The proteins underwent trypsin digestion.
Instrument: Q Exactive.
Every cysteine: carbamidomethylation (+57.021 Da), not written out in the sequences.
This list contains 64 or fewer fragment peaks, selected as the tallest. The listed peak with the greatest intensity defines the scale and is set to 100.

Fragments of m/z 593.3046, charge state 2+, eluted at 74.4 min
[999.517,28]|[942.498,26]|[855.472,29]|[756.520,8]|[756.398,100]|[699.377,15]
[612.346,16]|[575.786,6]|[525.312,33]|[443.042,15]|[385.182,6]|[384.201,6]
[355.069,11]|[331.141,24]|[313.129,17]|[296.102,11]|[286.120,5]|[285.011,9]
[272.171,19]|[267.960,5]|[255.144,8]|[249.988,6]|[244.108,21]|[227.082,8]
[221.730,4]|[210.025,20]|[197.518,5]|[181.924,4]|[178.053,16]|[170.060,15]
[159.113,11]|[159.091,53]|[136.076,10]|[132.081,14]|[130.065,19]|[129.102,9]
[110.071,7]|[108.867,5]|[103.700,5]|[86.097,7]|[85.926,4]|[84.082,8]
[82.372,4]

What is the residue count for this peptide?
It has 12 residues.

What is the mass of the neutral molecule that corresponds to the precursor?
Mass (neutral) 1184.595 Da, computed as (m/z − 1.00728) × 2.

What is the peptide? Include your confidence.
WGSVGSSPGVPR [99%]

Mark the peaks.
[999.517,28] y11|[942.498,26] y10|[855.472,29] y9|[756.520,8] n/a|[756.398,100] y8|[699.377,15] y7
[612.346,16] y6|[575.786,6] n/a|[525.312,33] y5|[443.042,15] n/a|[385.182,6] n/a|[384.201,6] n/a
[355.069,11] n/a|[331.141,24] b3|[313.129,17] b3-H2O|[296.102,11] n/a|[286.120,5] n/a|[285.011,9] n/a
[272.171,19] y2|[267.960,5] n/a|[255.144,8] y2-NH3|[249.988,6] n/a|[244.108,21] b2|[227.082,8] n/a
[221.730,4] n/a|[210.025,20] n/a|[197.518,5] n/a|[181.924,4] n/a|[178.053,16] n/a|[170.060,15] n/a
[159.113,11] n/a|[159.091,53] W immonium|[136.076,10] n/a|[132.081,14] n/a|[130.065,19] n/a|[129.102,9] n/a
[110.071,7] n/a|[108.867,5] n/a|[103.700,5] n/a|[86.097,7] n/a|[85.926,4] n/a|[84.082,8] n/a
[82.372,4] n/a

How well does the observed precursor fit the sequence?
We calculate m/z 593.3042, so the error is +0.7 ppm.

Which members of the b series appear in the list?
b2 and b3.